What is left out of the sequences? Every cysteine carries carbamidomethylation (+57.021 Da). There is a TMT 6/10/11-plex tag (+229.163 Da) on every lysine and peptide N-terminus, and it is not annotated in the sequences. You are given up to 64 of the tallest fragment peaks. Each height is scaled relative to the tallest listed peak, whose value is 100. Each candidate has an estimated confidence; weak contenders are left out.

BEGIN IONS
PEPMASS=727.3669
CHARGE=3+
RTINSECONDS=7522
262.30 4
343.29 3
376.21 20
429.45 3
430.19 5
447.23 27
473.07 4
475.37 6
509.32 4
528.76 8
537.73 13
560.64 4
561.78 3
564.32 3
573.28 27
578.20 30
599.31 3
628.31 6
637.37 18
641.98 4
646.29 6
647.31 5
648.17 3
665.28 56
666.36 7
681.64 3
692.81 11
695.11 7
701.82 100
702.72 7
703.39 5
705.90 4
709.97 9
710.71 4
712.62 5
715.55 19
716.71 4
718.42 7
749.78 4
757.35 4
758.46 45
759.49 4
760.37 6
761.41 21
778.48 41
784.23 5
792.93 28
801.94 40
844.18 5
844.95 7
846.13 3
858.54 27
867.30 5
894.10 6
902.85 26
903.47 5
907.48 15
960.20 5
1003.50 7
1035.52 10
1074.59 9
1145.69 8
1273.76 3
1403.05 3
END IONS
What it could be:
1. IW[Trp->Kynurenin]LDPSEAQEISMANSR	0.85
2. another sequence or form	0.15
Modified residues: oxidation to kynurenine on W2
Formula: C90[13C]4H151N24[15N]O32S
Precursor error: +0.3 ppm
Explained intensity: 78%
Bonds covered: 12 of 16
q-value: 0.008
From protein: Ribosomal protein L19 (PAPYR_10548, A0ABQ8U7J0)
Residues: 2237-2253
Taxon: Paratrimastix pyriformis
Neutral mass: 2179.079 Da
Peak assignments: 262.30 = y2, 343.29 = b1, 376.21 = y3, 430.19 = y4-NH3, 447.23 = y4, 509.32 = y9-H2O^2, 537.73 = b7^2, 564.32 = b8-H2O^2, 573.28 = b8^2, 578.20 = y5, 637.37 = b9^2, 665.28 = y6, 666.36 = y6+i, 692.81 = b10-H2O^2, 701.82 = b10^2, 758.46 = b11^2, 760.37 = y7-H2O, 761.41 = b4 or y7-NH3, 778.48 = y7, 792.93 = b12-H2O^2, 801.94 = b12^2, 858.54 = b5, 894.10 = b14-H2O^2, 902.85 = b14^2, 907.48 = y8, 960.20 = b15^2, 1003.50 = b16^2, 1035.52 = y9, 1074.59 = b7, 1145.69 = b8, 1273.76 = b9

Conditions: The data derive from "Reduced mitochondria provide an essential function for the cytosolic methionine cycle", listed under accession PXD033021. This one is from Paratrimastix pyriformis. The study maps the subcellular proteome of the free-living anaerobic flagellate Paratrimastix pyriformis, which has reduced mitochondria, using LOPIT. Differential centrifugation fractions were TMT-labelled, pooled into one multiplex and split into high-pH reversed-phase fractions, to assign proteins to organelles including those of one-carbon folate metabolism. The sample: material: cells; tmt channels: differential centrifugation subcellular fractions (LOPIT). The proteins had been digested by trypsin. Instrument: Orbitrap Fusion (fragmentation by CID). MS2 resolution: low (0.5 m/z tolerance).